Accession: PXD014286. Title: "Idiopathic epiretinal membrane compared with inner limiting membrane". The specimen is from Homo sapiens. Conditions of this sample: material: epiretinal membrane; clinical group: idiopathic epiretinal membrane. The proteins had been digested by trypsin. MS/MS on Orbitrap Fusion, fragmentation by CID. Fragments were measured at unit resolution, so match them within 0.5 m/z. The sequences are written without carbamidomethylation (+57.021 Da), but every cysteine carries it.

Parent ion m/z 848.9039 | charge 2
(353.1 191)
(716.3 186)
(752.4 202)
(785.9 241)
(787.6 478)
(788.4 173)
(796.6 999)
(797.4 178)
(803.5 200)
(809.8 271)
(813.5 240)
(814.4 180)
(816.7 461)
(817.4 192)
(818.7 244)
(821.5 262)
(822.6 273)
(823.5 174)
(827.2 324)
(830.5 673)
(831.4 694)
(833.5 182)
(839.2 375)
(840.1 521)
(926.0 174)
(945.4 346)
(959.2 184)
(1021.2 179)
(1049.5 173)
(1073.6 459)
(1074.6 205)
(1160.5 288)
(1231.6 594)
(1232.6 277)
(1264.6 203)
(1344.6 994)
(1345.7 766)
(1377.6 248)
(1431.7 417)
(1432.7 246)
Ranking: {"YRLPSNVDQSALSCS": "99%"}
Chemical formula: C70H113N21O26S; Calculated monoisotopic mass: 1695.7886 Da; Matched intensity: 58%; Cleavages seen: 10 of 14; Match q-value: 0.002; Organism: Homo sapiens; Termini: one end was not made by the enzyme
Fragment annotation:
(353.1 191) = y3
(716.3 186) = none
(752.4 202) = y7
(785.9 241) = none
(787.6 478) = none
(788.4 173) = none
(796.6 999) = b14 2+
(797.4 178) = none
(803.5 200) = none
(809.8 271) = none
(813.5 240) = b7-NH3
(814.4 180) = none
(816.7 461) = none
(817.4 192) = none
(818.7 244) = none
(821.5 262) = none
(822.6 273) = none
(823.5 174) = none
(827.2 324) = none
(830.5 673) = b7
(831.4 694) = none
(833.5 182) = none
(839.2 375) = none
(840.1 521) = precursor-H2O 2+
(926.0 174) = none
(945.4 346) = b8
(959.2 184) = none
(1021.2 179) = none
(1049.5 173) = none
(1073.6 459) = b9
(1074.6 205) = b9 M+1
(1160.5 288) = b10
(1231.6 594) = b11
(1232.6 277) = b11 M+1
(1264.6 203) = y12
(1344.6 994) = b12
(1345.7 766) = b12 M+1
(1377.6 248) = y13
(1431.7 417) = b13
(1432.7 246) = b13 M+1